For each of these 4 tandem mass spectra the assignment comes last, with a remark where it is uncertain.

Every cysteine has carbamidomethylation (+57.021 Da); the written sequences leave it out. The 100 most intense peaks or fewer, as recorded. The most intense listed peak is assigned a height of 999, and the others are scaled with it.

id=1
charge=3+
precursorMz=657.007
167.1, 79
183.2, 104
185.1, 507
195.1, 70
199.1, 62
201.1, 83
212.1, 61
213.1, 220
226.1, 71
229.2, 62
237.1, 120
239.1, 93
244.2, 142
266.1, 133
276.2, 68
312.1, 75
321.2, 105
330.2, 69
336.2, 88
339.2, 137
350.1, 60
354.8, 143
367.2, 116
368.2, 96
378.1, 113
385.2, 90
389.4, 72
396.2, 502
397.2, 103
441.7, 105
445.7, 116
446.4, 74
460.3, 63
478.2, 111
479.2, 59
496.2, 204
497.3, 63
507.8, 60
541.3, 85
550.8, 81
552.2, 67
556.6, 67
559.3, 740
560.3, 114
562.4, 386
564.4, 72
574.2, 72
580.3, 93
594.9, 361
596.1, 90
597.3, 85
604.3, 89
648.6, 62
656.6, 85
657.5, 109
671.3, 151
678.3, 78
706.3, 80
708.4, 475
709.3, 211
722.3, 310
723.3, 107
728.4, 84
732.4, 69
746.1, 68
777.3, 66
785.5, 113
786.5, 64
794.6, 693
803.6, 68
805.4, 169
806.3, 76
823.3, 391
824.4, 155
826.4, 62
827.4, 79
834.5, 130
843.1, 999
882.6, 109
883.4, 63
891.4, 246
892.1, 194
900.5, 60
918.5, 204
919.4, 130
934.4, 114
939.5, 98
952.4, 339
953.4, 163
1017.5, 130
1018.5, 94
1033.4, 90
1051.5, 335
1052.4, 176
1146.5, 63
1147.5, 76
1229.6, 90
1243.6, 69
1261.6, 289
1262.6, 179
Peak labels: y1 +R[Label:13C(6)15N(4)] = 185.1 | y3 +PG = 339.2 | y4 +G = 396.2 | y5 +Y = 559.3 | y6 +Y = 722.3 | y7 +T = 823.3 | y8 +E = 952.4 | y9 +V = 1051.5 | y11 +PI = 1261.6 | b2 +IV = 213.1 | b5 +ETH = 580.3 | b6 +Q = 708.4 | b6^2+ = 354.8 | b7 +P = 805.4 | b8 +I = 918.5 | b9 +V = 1017.5 | b10 +E = 1146.5 | b12^2+ +TY = 706.3 | y1-H2O = 167.1 | y4-H2O = 378.1 | y5-H2O = 541.3 | y8-H2O = 934.4 | y9-H2O = 1033.4 | y10-NH3 = 1147.5 | y11-H2O = 1243.6 | b2-H2O = 195.1 | b8-H2O = 900.5 | b11-H2O = 1229.6 | a5 = 552.2 | y4 iso1 = 397.2 | y5 iso1 = 560.3 | b6 iso1 = 709.3 | y6 iso1 = 723.3 | y7 iso1 = 824.4 | b8 iso1 = 919.4 | y8 iso1 = 953.4 | b9 iso1 = 1018.5 | y9 iso1 = 1052.4 | y11 iso1 = 1262.6
Best candidate: IVETHQPIVETYYGPGR[Label:13C(6)15N(4)] (high, 99%)
Modifications: a heavy SILAC label on R17
Elemental formula: C83[13C]6H135N19[15N]4O27
Precursor neutral mass: 1967.999 Da
Order not shown by the fragments: I1-V2, E3-H5, P15-G16

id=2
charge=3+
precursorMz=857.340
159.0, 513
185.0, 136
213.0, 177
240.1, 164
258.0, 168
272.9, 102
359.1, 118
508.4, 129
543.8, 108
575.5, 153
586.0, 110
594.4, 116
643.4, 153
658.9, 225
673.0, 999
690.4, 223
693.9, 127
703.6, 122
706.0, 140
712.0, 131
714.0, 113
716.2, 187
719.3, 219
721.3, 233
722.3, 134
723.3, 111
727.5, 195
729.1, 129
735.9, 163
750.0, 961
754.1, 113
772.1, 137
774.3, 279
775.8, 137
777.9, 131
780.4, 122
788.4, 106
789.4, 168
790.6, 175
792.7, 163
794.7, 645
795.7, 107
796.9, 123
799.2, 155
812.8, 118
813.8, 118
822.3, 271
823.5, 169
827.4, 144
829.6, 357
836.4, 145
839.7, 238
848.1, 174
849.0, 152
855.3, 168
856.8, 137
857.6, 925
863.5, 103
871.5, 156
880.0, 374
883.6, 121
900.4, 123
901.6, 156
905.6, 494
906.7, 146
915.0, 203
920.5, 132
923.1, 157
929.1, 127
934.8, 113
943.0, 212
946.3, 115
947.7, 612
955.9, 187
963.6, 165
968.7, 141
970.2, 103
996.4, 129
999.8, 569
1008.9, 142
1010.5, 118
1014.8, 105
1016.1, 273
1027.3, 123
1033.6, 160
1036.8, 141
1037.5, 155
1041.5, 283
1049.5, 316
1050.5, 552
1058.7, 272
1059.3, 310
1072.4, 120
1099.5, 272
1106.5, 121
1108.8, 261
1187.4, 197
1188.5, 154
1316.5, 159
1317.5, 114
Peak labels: y1 +R[Label:13C(6)15N(4)] = 185.0 | y5 = 643.4 | y7 +QE = 900.4 | y11 = 1316.5 | y11^2+ = 658.9 | y14^2+ +S[Phospho]EE = 871.5 | y15^2+ +D = 929.1 | y18^2+ +STS[Phospho] = 1106.5 | b2 +TG = 159.0 | b4 +VT = 359.1 | y15-H3PO4^2+ = 880.0 | b10-H3PO4 = 1027.3 | y11 iso1 = 1317.5
Best candidate: TGVTSTS[Phospho]DS[Phospho]EEEGDDQEGEK[Label:13C(6)15N(2)]K[Label:13C(6)15N(2)]R[Label:13C(6)15N(4)] (low, 45%) / TGVTS[Phospho]TSDS[Phospho]EEEGDDQEGEK[Label:13C(6)15N(2)]K[Label:13C(6)15N(2)]R[Label:13C(6)15N(4)] (low, 40%) / TGVTST[Phospho]SDS[Phospho]EEEGDDQEGEK[Label:13C(6)15N(2)]K[Label:13C(6)15N(2)]R[Label:13C(6)15N(4)] (very low, 10%)
These differ only in where the modification sits.
Precursor neutral mass: 2568.998 Da

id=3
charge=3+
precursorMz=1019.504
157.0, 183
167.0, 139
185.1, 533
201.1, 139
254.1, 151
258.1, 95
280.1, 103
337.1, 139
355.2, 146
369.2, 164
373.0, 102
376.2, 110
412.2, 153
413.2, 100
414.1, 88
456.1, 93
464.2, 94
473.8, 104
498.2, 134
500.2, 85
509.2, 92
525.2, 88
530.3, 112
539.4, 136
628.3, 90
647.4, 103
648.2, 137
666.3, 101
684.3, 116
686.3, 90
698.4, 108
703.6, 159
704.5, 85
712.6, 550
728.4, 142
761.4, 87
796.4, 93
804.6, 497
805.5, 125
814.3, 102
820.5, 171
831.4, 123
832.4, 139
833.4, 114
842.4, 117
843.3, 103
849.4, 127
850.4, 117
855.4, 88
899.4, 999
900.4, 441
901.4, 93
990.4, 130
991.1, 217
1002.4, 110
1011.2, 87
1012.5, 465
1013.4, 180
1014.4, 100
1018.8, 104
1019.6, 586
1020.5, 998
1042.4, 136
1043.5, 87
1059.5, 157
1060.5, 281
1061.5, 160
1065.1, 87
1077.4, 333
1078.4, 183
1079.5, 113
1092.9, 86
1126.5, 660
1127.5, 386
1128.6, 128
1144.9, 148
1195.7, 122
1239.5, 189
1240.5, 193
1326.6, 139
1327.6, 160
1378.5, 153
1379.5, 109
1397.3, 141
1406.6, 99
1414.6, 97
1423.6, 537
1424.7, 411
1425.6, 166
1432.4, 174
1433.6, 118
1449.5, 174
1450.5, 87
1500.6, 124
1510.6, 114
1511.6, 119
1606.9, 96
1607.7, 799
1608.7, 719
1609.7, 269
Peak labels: y1 +R[Label:13C(6)15N(4)] = 185.1 | y3 +AI = 369.2 | y4 +E = 498.2 | y6 +TE = 728.4 | y7 +N = 842.4 | y8 +G = 899.4 | y9 +L = 1012.5 | y10 +N = 1126.5 | y11 +L = 1239.5 | y12 +S = 1326.6 | y13 +P = 1423.6 | y14 +S = 1510.6 | y15 +P = 1607.7 | y15^2+ = 804.6 | y19^2+ = 990.4 | y24^2+ = 1240.5 | b2 +QE = 258.1 | b8 = 849.4 | b9^2+ +P = 473.8 | b10 +M = 1077.4 | b10^2+ = 539.4 | b14 = 1449.5 | y1-H2O = 167.0 | y2-H2O = 280.1 | y13-NH3 = 1406.6 | b3-H2O = 376.2 | b6-NH3 = 648.2 | b8-H2O = 831.4 | y8 iso1 = 900.4 | y9 iso1 = 1013.4 | b10 iso1 = 1078.4 | y10 iso1 = 1127.5 | y13 iso1 = 1424.7 | b14 iso1 = 1450.5 | y14 iso1 = 1511.6 | y15 iso1 = 1608.7
Best candidate: QEK[Label:13C(6)15N(2)]PSSPSPMPSSTPSPSLNLGNTEEAIR[Label:13C(6)15N(4)] (high, 99%)
Modifications: a heavy SILAC label on K3 and a heavy SILAC label on R29
Elemental formula: C115[13C]12H208N30[15N]6O48S
Precursor neutral mass: 3055.490 Da
Order not shown by the fragments: Q1-E2, K3-S5, S6-S8, P11-T14, T24-E25, A27-I28

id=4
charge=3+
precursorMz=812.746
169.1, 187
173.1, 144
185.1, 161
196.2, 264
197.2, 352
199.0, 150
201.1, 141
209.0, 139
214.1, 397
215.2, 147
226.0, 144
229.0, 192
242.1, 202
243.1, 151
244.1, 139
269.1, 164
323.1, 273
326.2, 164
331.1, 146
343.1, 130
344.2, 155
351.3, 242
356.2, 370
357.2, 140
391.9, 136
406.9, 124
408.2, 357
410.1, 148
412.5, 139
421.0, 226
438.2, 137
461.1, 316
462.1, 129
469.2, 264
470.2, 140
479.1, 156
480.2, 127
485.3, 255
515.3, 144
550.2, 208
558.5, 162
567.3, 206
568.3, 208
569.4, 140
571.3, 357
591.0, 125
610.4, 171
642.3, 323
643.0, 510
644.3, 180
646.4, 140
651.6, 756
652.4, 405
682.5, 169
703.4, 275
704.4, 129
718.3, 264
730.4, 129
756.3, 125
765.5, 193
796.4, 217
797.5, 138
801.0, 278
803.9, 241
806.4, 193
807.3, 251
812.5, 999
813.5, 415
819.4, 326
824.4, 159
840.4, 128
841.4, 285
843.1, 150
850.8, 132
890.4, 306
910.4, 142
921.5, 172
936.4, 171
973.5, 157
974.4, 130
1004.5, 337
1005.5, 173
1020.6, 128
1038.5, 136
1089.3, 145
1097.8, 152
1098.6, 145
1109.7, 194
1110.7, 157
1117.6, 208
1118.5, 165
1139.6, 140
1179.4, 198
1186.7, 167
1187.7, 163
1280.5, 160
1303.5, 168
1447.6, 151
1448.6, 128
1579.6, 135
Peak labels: y3 +PVK[Label:13C(6)15N(2)] = 351.3 | y4 +G = 408.2 | y5 +Y = 571.3 | y6 +F = 718.3 | y7 +T = 819.4 | y8 +A = 890.4 | y9 +N = 1004.5 | y10 +L = 1117.6 | y12 +AD = 1303.5 | y14 +GS = 1447.6 | b2 +QL = 242.1 | b3 +T = 343.1 | b4-H2O = 438.2 | b7-H2O = 840.4 | b7-NH3 = 841.4 | a2 = 214.1 | b10^2+ or b5-NH3 = 567.3 | y9 iso1 = 1005.5 | y10 iso1 = 1118.5 | y14 iso1 = 1448.6
Best candidate: QLTLQHHMGSADLNATFYGPVK[Label:13C(6)15N(2)] (high, 99%)
Modifications: a heavy SILAC label on K22
Elemental formula: C102[13C]6H166N28[15N]2O32S
Precursor neutral mass: 2435.216 Da
Order not shown by the fragments: Q1-L2, L4-M8, G9-S10, A11-D12, P20-K22

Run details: The sample was prepared from Homo sapiens. The mass spectrometer was Orbitrap Fusion. Expect fragment mass errors of up to 0.5 m/z.